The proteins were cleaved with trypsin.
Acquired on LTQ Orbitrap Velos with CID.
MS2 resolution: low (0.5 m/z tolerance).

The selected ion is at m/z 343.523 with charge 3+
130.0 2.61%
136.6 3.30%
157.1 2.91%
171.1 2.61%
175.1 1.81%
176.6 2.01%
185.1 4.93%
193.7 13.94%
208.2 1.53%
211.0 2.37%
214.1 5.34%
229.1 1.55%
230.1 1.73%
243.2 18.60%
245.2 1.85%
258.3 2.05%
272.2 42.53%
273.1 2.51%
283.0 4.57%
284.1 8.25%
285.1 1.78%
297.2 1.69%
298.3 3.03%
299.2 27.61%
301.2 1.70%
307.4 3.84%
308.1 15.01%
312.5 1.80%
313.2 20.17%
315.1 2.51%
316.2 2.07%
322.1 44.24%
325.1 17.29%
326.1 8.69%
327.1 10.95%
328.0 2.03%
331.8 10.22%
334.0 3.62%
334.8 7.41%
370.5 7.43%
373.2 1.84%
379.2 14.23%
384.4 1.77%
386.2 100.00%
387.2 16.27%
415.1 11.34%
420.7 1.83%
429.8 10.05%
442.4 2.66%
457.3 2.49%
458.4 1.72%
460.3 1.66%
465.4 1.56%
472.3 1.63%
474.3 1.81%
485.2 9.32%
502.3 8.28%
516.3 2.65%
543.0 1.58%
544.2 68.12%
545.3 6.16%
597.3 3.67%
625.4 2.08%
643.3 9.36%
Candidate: VAIMEVNPR
Certainty: 99%
Modifications: none; Matched intensity: 72%; Bond coverage: 6 of 8; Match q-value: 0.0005; Observed mass: 1027.547 Da; Order taken from the database: V1-A2, P8-R9
Fragment ions: y2^2 (136.6) | b2 (171.1) | y3^2 (193.7) | y4^2 (243.2) | y2 (272.2) | b3 (284.1) | y5-NH3^2 or y5-H2O^2 (299.2) | y5^2 (308.1) | b6-H2O^2 (313.2) | b6^2 (322.1) | b7^2 (379.2) | y3 (386.2) | y3+i (387.2) | y7^2 (429.8) | y4 (485.2) | b5 (544.2) | b5+i (545.3) | y5-NH3 (597.3) | b6 (643.3)